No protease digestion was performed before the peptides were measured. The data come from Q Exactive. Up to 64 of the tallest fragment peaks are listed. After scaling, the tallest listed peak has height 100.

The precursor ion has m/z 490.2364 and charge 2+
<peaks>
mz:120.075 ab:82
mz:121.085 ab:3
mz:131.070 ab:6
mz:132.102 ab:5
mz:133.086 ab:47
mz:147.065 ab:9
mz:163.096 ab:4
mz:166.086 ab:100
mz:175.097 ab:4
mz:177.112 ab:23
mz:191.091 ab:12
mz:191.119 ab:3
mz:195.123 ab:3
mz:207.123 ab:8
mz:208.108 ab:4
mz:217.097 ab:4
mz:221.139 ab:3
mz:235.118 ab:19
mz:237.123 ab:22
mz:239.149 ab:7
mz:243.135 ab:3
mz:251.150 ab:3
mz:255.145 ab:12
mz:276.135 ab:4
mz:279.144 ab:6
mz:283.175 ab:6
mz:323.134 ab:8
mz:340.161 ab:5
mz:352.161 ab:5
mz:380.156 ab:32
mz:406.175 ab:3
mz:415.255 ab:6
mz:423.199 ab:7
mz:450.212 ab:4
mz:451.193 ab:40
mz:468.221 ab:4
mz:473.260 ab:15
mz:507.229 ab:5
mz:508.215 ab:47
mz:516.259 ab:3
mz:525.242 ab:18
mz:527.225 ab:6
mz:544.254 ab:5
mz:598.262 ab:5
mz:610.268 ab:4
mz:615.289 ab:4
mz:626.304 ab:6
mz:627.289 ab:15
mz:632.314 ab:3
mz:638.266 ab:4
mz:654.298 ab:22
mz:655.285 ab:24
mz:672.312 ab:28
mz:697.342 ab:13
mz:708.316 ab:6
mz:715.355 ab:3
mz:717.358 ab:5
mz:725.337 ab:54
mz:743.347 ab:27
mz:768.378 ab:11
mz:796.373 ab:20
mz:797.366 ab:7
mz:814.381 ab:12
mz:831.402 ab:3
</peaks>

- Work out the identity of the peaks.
  y1 166.086; y2 237.123; b3 340.161; b5 468.221; b6 525.242; b7 672.312; b8 743.347; b9 814.381; b2-H2O 208.108; b3-NH3 323.134; b4-NH3 380.156; b5-H2O 450.212; b5-NH3 451.193; b6-H2O 507.229; b6-NH3 508.215; b7-H2O 654.298; b7-NH3 655.285; b8-H2O 725.337; b9-H2O 796.373; a8 715.355; internal AGF 276.135; internal PNGAGF 544.254

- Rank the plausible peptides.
  QPNGAGFAAF - almost certain